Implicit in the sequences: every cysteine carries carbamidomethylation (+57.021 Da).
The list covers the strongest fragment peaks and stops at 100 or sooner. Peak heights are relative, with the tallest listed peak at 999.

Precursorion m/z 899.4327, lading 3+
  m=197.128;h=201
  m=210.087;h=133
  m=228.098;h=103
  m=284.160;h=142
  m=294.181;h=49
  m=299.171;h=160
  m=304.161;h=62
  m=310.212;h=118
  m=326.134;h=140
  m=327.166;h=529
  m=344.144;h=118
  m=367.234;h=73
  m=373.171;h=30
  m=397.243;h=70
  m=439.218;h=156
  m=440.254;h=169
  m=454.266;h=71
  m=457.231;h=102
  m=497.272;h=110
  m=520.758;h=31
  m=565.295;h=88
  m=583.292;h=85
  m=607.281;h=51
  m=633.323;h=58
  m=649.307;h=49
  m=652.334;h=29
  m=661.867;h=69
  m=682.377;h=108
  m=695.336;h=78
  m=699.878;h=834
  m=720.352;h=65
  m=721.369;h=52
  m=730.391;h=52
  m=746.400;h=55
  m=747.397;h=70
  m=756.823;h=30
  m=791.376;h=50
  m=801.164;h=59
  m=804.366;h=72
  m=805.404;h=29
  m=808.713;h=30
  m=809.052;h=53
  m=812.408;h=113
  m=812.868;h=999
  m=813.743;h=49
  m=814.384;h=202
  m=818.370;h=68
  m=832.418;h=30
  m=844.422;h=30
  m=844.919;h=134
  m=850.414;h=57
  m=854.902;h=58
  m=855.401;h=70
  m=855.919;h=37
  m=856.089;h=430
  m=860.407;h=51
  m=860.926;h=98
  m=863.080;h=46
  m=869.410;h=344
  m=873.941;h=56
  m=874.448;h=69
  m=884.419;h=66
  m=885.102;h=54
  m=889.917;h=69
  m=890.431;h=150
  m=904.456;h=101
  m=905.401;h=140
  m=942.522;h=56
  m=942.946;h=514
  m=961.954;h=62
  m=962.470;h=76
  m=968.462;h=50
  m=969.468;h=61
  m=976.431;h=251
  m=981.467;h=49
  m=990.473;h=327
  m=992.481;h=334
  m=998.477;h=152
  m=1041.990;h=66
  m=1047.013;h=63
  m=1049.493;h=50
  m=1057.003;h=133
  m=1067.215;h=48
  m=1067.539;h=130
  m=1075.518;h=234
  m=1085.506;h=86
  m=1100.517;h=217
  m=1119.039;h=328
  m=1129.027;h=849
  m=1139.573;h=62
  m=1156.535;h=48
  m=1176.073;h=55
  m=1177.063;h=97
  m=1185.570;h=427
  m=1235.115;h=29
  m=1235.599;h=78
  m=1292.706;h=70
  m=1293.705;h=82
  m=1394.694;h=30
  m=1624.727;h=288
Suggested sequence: (carb)-SPVIGSEVFLPNSNHVASGAGEAEER, probability 99%
Chemical formula: C114H178N34O42
Calculated mass: 2695.2838 Da
Explained intensity: 54%
Protein: Protein PML (PML, P29590)
Residues: 530-555
Protein's organism: Homo sapiens
Order taken from the database: P11-V16, G19-E24, E25-R26
Ion assignments: 197.13 int PV; 210.09 b2-H2O; 228.10 b2; 299.17 a3; 304.16 y2; 310.21 int PVI; 327.17 b3; 367.23 int PVIG; 373.17 int GSEV; 440.25 b4; 454.27 int PVIGS; 497.27 b5; 649.31 int PNSNHV; 695.34 b7-H2O; 804.37 y16-NH3 2+; 812.41 b8; 812.87 y16 2+; 818.37 y8; 856.09 y25 3+; 860.41 y17-H2O 2+; 860.93 b16 2+; 869.41 y17 2+; 905.40 y9; 942.95 y18 2+; 976.43 y10; 992.48 y19 2+; 1057.00 y20 2+; 1100.52 y21 2+; 1129.03 y22 2+; 1177.06 y23-NH3 2+; 1185.57 y23 2+; 1235.12 y24 2+; 1624.73 y16

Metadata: Taxonomy: Homo sapiens. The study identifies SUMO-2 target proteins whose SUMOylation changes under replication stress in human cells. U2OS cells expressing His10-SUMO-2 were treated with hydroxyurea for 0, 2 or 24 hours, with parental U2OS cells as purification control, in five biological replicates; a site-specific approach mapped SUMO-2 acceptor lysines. Conditions of this sample: strain: U2OS; treatment: hydroxyurea; time: 2 h; extract: His10-SUMO-2 conjugate purification (denaturing). The proteins had been digested by trypsin. The spectra were recorded with HCD fragmentation.